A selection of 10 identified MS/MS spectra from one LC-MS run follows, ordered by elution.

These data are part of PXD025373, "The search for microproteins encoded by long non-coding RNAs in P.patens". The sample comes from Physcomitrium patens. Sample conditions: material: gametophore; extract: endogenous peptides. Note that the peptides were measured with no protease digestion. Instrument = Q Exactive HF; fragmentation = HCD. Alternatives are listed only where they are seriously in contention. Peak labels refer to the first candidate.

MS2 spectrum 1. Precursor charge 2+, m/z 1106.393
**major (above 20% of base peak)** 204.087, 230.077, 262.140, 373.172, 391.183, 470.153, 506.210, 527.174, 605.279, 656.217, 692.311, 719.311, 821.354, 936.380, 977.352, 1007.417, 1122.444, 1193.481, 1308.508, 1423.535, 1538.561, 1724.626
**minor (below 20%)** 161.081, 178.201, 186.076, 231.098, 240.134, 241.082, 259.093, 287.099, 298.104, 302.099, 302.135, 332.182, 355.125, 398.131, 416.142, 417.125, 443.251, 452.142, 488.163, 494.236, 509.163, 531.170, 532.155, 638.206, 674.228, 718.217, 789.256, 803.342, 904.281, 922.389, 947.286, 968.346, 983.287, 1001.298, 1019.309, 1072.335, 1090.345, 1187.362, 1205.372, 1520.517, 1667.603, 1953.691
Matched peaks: 230.077 (internal-GGD) | 231.098 (a2) | 241.082 (b2-H2O) | 259.093 (b2) | 262.140 (y2) | 287.099 (internal-GGDG) | 298.104 (b3-H2O) | 302.099 (internal-DGE) | 302.135 (internal-SVD) | 355.125 (b4-H2O) | 373.172 (y3-H2O) | 391.183 (y3) | 417.125 (internal-DGED) | 470.153 (b5-H2O) | 488.163 (b5) | 506.210 (y4) | 527.174 (b6-H2O) | 605.279 (y5) | 656.217 (b7-H2O) | 674.228 (b7) | 692.311 (y6) | 789.256 (b8) | 803.342 (y7-H2O) | 821.354 (y7) | 904.281 (b9) | 936.380 (y8) | 968.346 (y19-H2O++) | 977.352 (y19++) | 1001.298 (b10-H2O) | 1007.417 (y9) | 1019.309 (b10) | 1072.335 (b11-H2O) | 1090.345 (b11) | 1122.444 (y10) | 1187.362 (b12-H2O) | 1193.481 (y11) | 1205.372 (b12) | 1308.508 (y12) | 1423.535 (y13) | 1538.561 (y14) | 1667.603 (y15) | 1724.626 (y16) | 1953.691 (y19)
Candidates, best first:
1) EEGGDGEDDDADADESVDEKD - 99%
PTMs: none; Molecular formula: C83H122N22O49

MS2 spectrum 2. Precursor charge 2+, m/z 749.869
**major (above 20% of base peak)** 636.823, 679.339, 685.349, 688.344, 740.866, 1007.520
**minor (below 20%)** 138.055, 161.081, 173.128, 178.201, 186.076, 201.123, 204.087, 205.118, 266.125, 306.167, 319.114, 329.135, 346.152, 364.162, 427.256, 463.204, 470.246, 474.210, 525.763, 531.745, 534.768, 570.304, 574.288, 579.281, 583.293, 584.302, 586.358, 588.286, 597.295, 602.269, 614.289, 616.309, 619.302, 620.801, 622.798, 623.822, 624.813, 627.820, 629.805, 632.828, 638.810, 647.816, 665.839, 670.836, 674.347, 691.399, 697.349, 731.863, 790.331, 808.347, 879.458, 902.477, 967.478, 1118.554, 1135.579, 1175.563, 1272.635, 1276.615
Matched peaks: 173.128 (internal-SI-CO) | 201.123 (internal-SI) | 205.118 (y2) | 266.125 (internal-HQ) | 306.167 (y3) | 346.152 (b3-H2O) | 364.162 (b3) | 474.210 (b4-H2O) | 531.745 (b11-H2O++) | 588.286 (b12-H2O++) | 597.295 (b12++) | 602.269 (b6-H2O) | 627.820 (y13-H2O++) | 636.823 (y13++) | 638.810 (b13-H2O++) | 647.816 (b13++) | 685.349 (y14++) | 688.344 (b14-H2O++) | 691.399 (y7) | 697.349 (b14++) | 740.866 (precursor-H2O++) | 790.331 (b8-H2O) | 808.347 (b8) | 879.458 (y9) | 1007.520 (y11) | 1118.554 (y12-NH3) | 1135.579 (y12) | 1175.563 (b12-H2O) | 1272.635 (y13) | 1276.615 (b13-H2O)
Candidates, best first:
1) EPHQGAGMKGSITVS - 99%
PTMs: none; Molecular formula: C62H103N19O22S

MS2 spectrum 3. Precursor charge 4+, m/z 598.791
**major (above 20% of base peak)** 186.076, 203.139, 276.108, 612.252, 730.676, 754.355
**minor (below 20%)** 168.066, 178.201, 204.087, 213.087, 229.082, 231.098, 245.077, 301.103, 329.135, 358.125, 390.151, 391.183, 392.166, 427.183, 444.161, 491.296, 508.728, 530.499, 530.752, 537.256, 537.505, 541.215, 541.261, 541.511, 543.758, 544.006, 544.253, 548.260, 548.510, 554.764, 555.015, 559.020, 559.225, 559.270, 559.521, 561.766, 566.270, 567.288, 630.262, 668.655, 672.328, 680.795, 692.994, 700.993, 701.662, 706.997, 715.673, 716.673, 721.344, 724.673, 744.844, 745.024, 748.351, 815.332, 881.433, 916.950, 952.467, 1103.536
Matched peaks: 203.139 (y2) | 229.082 (b2) | 358.125 (b3) | 508.728 (b9++) | 668.655 (b19+++) | 680.795 (b13++) | 706.997 (b20+++) | 730.676 (b21+++) | 744.844 (b14++) | 754.355 (b22+++)
Candidates, best first:
1) (ac)-ADEAKMRGDAASDKTKQGTDAAL - 90%
PTMs: acetylation on the N-terminus; Molecular formula: C96H162N30O39S

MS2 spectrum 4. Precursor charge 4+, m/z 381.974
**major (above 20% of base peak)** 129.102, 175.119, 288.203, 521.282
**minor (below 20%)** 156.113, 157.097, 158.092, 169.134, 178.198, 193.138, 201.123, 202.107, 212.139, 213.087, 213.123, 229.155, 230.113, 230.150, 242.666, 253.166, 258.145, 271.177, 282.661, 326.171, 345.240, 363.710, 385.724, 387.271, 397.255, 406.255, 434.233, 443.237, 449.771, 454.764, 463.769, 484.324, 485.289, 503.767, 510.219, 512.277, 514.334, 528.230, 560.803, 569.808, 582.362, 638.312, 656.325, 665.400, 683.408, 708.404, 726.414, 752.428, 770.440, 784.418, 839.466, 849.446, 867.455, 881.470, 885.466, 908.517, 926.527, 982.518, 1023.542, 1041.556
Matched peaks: 129.102 (a2) | 157.097 (b2) | 158.092 (y1-NH3) | 175.119 (y1) | 201.123 (internal-VT) | 213.087 (internal-PD) | 230.150 (a3) | 242.666 (y4++) | 258.145 (b3) | 271.177 (y2-NH3) | 288.203 (y2) | 326.171 (internal-PDL) | 363.710 (b7++) | 387.271 (y3) | 454.764 (b9-H2O++) | 463.769 (b9++) | 484.324 (y4) | 512.277 (b10-H2O++) | 514.334 (b5) | 521.282 (b10++) | 528.230 (internal-PDLSD) | 560.803 (b11-H2O++) | 569.808 (b11++) | 708.404 (b7-H2O) | 726.414 (b7) | 908.517 (b9-H2O) | 926.527 (b9) | 1023.542 (b10-H2O) | 1041.556 (b10)
Candidates, best first:
1) GVTKKPDLSDPVLR - 99%
PTMs: none; Molecular formula: C67H117N19O21

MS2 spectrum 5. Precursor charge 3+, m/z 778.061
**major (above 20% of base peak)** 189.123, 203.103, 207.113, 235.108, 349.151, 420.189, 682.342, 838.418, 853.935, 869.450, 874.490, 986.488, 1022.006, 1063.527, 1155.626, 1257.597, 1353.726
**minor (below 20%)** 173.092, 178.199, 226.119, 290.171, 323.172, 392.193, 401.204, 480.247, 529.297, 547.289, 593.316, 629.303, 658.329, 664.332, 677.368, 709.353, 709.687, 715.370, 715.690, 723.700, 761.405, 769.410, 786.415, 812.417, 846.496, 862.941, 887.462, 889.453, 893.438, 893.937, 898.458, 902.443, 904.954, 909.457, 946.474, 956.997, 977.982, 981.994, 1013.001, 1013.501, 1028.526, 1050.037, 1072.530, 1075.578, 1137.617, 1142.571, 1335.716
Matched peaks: 189.123 (y2) | 207.113 (a2) | 226.119 (internal-APG) | 235.108 (b2) | 290.171 (y3) | 349.151 (b3) | 392.193 (a4) | 420.189 (b4) | 529.297 (y6) | 547.289 (internal-PKYGT) | 629.303 (b12++) | 893.438 (b17-H2O++) | 893.937 (b17-NH3++) | 902.443 (b17++) | 956.997 (y19++) | 977.982 (b19-NH3++) | 986.488 (b19++) | 1013.001 (b20-H2O++) | 1013.501 (b20-NH3++) | 1022.006 (b20++) | 1028.526 (b10) | 1063.527 (b21-H2O++) | 1072.530 (b21++) | 1075.578 (y11) | 1142.571 (b11) | 1257.597 (b12)
Candidates, best first:
1) YANAPGQRAVNDPKYGTPAATAV - 90%
PTMs: none; Molecular formula: C102H158N30O33

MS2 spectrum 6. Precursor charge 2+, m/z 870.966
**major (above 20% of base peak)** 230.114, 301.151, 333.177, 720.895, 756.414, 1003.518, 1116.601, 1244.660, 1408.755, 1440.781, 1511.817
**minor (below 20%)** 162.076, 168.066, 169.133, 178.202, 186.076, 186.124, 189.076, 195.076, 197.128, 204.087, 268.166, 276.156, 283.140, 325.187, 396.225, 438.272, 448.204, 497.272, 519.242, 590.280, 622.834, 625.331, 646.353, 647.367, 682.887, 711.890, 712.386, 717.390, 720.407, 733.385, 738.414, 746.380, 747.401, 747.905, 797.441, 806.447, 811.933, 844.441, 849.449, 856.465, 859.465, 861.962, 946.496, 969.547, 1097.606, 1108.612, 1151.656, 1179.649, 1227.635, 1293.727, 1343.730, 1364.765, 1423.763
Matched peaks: 169.133 (internal-PV-CO) | 186.124 (internal-GK) | 197.128 (internal-PV) | 230.114 (b2) | 268.166 (internal-APV) | 276.156 (y2) | 283.140 (b3-H2O) | 301.151 (b3) | 325.187 (internal-PVQ) | 333.177 (y3) | 396.225 (internal-QAPV) | 438.272 (internal-PVQL) | 448.204 (y4) | 497.272 (b5) | 519.242 (y5) | 590.280 (y6) | 622.834 (y12++) | 625.331 (b6) | 647.367 (b13++) | 711.890 (y14-H2O++) | 712.386 (y14-NH3++) | 720.407 (b7-H2O) | 720.895 (y14++) | 733.385 (b15++) | 738.414 (b7) | 746.380 (y7) | 747.401 (y15-H2O++) | 747.905 (y15-NH3++) | 756.414 (y15++) | 797.441 (b16++) | 811.933 (y16-NH3++) | 859.465 (y8) | 861.962 (precursor-H2O++) | 946.496 (y9) | 1003.518 (y10) | 1116.601 (y11) | 1151.656 (b11) | 1227.635 (y12-NH3) | 1244.660 (y12) | 1293.727 (b13) | 1343.730 (y13) | 1408.755 (b14) | 1423.763 (y14-NH3) | 1440.781 (y14) | 1511.817 (y15)
Candidates, best first:
1) TQAPVQLGSLRAADGKE - 99%
PTMs: none; Molecular formula: C73H125N23O26

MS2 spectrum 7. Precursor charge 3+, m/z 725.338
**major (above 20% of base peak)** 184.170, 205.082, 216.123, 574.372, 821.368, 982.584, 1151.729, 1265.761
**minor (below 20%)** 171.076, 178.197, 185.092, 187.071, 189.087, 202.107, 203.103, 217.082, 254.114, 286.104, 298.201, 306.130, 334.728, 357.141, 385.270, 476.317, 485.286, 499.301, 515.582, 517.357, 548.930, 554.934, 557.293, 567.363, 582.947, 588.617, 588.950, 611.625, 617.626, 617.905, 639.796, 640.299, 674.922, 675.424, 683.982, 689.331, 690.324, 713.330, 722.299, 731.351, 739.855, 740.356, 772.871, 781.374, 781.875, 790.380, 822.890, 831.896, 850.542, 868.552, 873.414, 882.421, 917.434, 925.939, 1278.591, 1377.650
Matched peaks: 187.071 (y2-H2O) | 205.082 (y2) | 306.130 (y3) | 639.796 (b11++) | 640.299 (b11++ isotope) | 689.331 (b12++) | 722.299 (b6) | 739.855 (b13++) | 740.356 (b13++ isotope) | 781.374 (b14-H2O++) | 781.875 (b14-H2O++ isotope) | 790.380 (b14++) | 821.368 (b7) | 831.896 (b15-H2O++) | 882.421 (b16-H2O++) | 925.939 (b17-H2O++) | 1278.591 (b11) | 1377.650 (b12)
Candidates, best first:
1) SDDKEFVKDVDVTTTTSTDA - 90%
PTMs: none; Molecular formula: C90H144N22O40

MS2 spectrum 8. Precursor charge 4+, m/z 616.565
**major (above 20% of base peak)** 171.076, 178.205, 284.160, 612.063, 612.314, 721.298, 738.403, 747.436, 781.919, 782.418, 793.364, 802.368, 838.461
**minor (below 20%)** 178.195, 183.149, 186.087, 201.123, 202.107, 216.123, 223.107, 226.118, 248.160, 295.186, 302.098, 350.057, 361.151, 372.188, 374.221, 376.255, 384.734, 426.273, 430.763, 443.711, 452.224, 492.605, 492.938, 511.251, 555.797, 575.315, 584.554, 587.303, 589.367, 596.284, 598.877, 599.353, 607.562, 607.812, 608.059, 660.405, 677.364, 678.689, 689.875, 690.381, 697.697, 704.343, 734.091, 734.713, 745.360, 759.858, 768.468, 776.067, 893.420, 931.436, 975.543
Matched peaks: 248.160 (y2) | 295.186 (y5++) | 302.098 (internal-GED) | 372.188 (internal-SANV) | 374.221 (y7++) | 376.255 (y3) | 430.763 (y8++) | 511.251 (b5-H2O) | 589.367 (y5) | 612.063 (precursor-H2O++++) | 612.314 (precursor-NH3++++) | 660.405 (y6) | 678.689 (y19+++) | 697.697 (y20+++) | 704.343 (y13++) | 747.436 (y7) | 759.858 (y14-NH3++) | 793.364 (b15-H2O++) | 802.368 (b15++) | 893.420 (b17-H2O++) | 975.543 (y9)
Candidates, best first:
1) EDKGVGKTLQDMGEDLSANVKKT - 90%
PTMs: none; Molecular formula: C102H175N29O39S

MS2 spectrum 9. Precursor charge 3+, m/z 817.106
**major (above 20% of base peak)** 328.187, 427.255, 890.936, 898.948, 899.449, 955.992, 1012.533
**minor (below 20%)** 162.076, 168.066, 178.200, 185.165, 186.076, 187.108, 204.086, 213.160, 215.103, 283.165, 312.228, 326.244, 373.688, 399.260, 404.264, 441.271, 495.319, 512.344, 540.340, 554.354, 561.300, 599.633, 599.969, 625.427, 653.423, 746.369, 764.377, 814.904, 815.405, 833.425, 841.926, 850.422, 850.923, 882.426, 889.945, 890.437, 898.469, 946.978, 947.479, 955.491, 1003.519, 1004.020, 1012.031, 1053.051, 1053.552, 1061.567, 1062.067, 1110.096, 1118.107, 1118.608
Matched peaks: 185.165 (internal-VL-CO) | 187.108 (a2) | 213.160 (internal-VL) | 215.103 (b2) | 312.228 (internal-VLV) | 326.244 (internal-LVL) | 328.187 (b3) | 399.260 (a4) | 427.255 (b4) | 512.344 (a5) | 540.340 (b5) | 625.427 (a6) | 653.423 (b6) | 814.904 (y14++) | 815.405 (y14++ isotope) | 850.422 (y15++) | 850.923 (y15++ isotope) | 889.945 (y16-H2O++) | 890.437 (y16-NH3++) | 890.936 (y16-NH3++ isotope) | 898.948 (y16++) | 899.449 (y16++ isotope) | 946.978 (y17-NH3++) | 947.479 (y17-NH3++ isotope) | 955.491 (y17++) | 955.992 (y17++ isotope) | 1003.519 (y18-NH3++) | 1004.020 (y18-NH3++ isotope) | 1012.031 (y18++) | 1012.533 (y18++ isotope) | 1053.051 (y19-NH3++) | 1053.552 (y19-NH3++ isotope) | 1061.567 (y19++) | 1062.067 (y19++ isotope) | 1118.107 (y20++)
Candidates, best first:
1) DVLVLLPASQEENPSLAVRREN - 90%
PTMs: none; Molecular formula: C105H177N31O36

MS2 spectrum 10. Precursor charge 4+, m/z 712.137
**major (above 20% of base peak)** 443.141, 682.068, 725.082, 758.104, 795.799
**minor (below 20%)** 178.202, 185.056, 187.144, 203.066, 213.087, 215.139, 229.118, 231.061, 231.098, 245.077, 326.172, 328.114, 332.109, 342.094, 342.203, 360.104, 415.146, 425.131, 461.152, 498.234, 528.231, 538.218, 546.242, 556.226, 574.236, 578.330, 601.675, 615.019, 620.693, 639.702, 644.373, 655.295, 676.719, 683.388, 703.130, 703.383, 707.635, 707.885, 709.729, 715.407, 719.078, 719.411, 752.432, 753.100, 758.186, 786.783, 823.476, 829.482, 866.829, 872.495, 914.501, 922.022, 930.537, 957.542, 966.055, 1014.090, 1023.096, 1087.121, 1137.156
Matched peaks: 187.144 (internal-TI-CO) | 203.066 (a2) | 213.087 (internal-ET-H2O) | 215.139 (internal-TI) | 229.118 (internal-VE) | 231.061 (b2) | 231.098 (internal-ET) | 245.077 (internal-DE) | 332.109 (a3) | 342.094 (b3-H2O) | 342.203 (internal-IVE) | 360.104 (b3) | 443.141 (b4-H2O) | 461.152 (b4) | 546.242 (a5) | 556.226 (b5-H2O) | 574.236 (b5) | 620.693 (y15+++) | 644.373 (y16+++) | 655.295 (b6-H2O) | 682.068 (y17+++) | 707.635 (precursor-H2O++++) | 707.885 (precursor-NH3++++) | 725.082 (y18+++) | 758.104 (y19+++) | 795.799 (y20+++) | 829.482 (y21+++) | 872.495 (y22+++) | 922.022 (y15-NH3++) | 930.537 (y15++) | 957.542 (y16-NH3++) | 966.055 (y16++) | 1014.090 (y17-NH3++) | 1087.121 (y18++)
Candidates, best first:
1) DDETIVEIAPMEIRTFLLRVRSNK - 90%
PTMs: none; Molecular formula: C124H209N35O39S